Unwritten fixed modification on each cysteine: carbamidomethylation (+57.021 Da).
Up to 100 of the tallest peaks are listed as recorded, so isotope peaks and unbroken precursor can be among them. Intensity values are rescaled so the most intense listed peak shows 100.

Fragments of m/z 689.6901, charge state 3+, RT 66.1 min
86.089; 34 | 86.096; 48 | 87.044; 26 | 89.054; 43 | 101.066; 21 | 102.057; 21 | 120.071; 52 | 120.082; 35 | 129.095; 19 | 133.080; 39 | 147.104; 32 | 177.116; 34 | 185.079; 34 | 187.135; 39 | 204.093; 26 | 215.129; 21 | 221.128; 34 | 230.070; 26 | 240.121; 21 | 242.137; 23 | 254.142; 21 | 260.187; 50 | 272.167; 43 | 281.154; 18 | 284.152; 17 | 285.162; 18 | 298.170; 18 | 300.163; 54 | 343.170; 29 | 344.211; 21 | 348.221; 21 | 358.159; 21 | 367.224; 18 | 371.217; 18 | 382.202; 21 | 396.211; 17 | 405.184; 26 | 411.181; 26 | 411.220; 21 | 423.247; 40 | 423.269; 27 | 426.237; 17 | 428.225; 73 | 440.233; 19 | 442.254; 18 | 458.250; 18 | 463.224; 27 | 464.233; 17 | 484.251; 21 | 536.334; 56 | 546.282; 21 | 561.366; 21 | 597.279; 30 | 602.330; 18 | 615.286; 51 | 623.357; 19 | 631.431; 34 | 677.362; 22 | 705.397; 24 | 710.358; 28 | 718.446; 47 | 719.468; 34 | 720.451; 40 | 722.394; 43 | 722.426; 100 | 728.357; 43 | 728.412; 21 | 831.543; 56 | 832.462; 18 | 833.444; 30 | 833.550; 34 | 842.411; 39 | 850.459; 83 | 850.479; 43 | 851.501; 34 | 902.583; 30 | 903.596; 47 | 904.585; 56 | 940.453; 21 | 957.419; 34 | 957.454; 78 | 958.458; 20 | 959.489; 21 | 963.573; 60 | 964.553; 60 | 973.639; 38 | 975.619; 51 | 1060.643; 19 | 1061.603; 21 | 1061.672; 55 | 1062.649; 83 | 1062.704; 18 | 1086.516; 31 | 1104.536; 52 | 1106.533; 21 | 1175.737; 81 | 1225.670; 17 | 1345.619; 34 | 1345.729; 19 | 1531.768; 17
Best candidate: KEIEDINDFIQWLYLK [high]
Precursor mass error: -11.6 ppm; Intensity explained: 25%; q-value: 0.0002; Source protein: DUF262 domain-containing protein (HGK51_07450, A0ABD7CDZ7); Position in protein: 188-203; Species: Helicobacter pylori; Residues the ladder does not order: K1-D5, I6-N7, Y14-K16
Peak annotations: y3 at 423.269 | y4 at 536.334 | y5 at 722.426 | y6 at 850.479 | y7 at 963.573 | y9 at 1225.670 | b5 at 615.286 | b7 at 842.411 | b8 at 957.454 | b9 at 1104.536 | b12 at 1531.768 | y5-NH3 at 705.397 | y6-NH3 at 833.444 | b3-H2O 2+ at 177.116 | b5-H2O at 597.279 | b6-H2O at 710.358 | b9-H2O at 1086.516 | internal-IED at 358.159 | immonium L/I at 86.096 | immonium F at 120.082 | b8 isotope at 958.458

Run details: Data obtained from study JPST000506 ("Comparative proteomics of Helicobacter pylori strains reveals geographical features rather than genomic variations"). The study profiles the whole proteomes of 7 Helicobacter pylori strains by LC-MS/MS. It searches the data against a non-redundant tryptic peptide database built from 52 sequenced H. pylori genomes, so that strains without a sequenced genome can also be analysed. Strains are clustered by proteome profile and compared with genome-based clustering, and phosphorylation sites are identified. Cleavage enzyme: trypsin.